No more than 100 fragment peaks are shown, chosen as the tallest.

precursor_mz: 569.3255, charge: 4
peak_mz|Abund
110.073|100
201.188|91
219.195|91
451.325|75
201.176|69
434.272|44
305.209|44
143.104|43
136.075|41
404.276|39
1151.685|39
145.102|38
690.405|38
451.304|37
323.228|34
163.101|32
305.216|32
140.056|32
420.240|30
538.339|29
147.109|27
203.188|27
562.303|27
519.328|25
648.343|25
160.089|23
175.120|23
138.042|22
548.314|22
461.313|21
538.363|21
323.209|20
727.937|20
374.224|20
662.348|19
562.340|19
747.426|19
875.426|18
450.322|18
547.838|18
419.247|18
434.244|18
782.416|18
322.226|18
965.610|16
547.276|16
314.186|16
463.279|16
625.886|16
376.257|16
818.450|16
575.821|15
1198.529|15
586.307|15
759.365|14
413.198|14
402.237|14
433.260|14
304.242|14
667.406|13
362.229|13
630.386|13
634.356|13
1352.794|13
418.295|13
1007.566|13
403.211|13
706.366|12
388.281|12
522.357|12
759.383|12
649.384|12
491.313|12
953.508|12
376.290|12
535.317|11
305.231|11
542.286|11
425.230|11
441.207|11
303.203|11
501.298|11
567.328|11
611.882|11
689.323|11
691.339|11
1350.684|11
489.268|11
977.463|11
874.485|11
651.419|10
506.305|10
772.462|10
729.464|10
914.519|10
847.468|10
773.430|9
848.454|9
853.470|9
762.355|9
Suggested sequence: [iTRAQ8plex]-VK[iTRAQ8plex]EEGVEIDESK[iTRAQ8plex]
Assignment confidence: good, 90%
Lower-ranked matches: -
Modifications: an iTRAQ 8-plex tag on the N-terminus, an iTRAQ 8-plex tag on K2 and an iTRAQ 8-plex tag on K12; Molecular formula: C78[13C]21H168N23[15N]3O33; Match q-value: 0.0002; Protein: Uncharacterized protein (Ahy_A02g006672, A0A445EAA7)
Labelled peaks: y1 451.33, y3 667.41, y4 782.42, y7 2+ 562.30, b1 404.28, b3 965.61, b4 2+ 547.84, b5 1151.69, b6 2+ 625.89, b7 2+ 690.41, y3-H2O 649.38, a1 376.29

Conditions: Sample from Arachis hypogaea. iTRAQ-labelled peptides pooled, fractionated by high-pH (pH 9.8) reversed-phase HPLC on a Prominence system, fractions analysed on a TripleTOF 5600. The sample: run type: fraction series; material: shell; extract: high-pH reversed-phase peptide fraction; itraq channels: mixed treatment conditions. Digestion: trypsin. Spectra from TripleTOF 5600.